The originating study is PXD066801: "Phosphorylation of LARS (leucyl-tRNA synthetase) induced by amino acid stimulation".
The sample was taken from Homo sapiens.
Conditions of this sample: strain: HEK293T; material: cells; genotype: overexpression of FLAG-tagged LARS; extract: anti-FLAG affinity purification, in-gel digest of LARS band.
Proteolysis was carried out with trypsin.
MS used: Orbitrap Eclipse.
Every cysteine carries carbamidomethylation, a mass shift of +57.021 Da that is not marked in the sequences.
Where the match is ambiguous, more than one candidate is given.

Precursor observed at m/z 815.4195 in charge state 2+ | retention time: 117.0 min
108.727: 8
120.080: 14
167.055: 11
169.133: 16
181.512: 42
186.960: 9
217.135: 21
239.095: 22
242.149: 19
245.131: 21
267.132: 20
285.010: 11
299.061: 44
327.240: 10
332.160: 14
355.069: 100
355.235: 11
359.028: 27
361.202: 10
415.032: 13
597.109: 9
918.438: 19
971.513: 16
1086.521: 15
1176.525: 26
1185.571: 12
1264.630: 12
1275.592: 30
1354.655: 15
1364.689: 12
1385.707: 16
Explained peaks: 267.132 = y2 +TF | 971.513 = y9 | 1086.521 = y10 +D | 1185.571 = y11 +V | 1385.707 = y13 +SL | 245.131 = b2 +IM | 332.160 = b3 +S | 1264.630 = b12 | 217.135 = a2 | 120.080 = imm(F)
Matches: {"IMSLVDPNHSGLVTF": "99%"}
Error: +0.7 ppm | Backbone bonds with an ion: 7 of 14 | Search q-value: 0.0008 | Neutral mass: 1628.824 Da